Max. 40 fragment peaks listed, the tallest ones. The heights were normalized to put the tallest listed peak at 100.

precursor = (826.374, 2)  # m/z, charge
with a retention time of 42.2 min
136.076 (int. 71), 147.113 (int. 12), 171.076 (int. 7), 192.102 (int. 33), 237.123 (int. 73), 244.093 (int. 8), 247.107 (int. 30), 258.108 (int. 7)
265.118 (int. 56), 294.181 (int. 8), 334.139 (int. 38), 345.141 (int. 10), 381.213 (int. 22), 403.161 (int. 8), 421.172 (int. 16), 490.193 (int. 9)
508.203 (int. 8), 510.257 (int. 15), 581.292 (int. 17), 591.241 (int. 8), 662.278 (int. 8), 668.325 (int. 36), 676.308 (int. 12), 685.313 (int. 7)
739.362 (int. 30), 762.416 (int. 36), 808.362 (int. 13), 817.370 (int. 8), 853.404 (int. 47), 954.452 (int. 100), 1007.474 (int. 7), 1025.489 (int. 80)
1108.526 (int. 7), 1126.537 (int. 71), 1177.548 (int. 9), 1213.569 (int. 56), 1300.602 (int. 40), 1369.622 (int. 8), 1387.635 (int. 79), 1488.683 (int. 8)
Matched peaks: y1 = 147.113; y2 = 294.181; y3 = 381.213; y4 = 510.257; y5 = 581.292; y6 = 668.325; y7 = 739.362; y8 = 853.404; y9 = 954.452; y10 = 1025.489; y11 = 1126.537; y12 = 1213.569; y13 = 1300.602; y14 = 1387.635; y15 = 1488.683; b2 = 265.118; y10-H2O = 1007.474; y11-H2O = 1108.526; y14-H2O = 1369.622; y14-H2O++ = 685.313; b2-H2O = 247.107; b3-H2O = 334.139; b4-H2O = 421.172; b5-H2O = 508.203; a2 = 237.123; prec-H2O++ = 817.370; imm. Y = 136.076
Best candidate: YTSSSTATNASAESFK
Estimated confidence: 99%
Modifications: none
Monoisotopic mass: 1650.7373 Da
Bonds covered: 15 of 15
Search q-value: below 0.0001
Residues whose order the peaks leave open: none

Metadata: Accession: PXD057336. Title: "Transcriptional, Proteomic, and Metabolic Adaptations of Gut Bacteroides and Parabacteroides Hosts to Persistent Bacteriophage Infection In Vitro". Proteins were digested with trypsin. Instrument and fragmentation method: Orbitrap Exploris 480, HCD.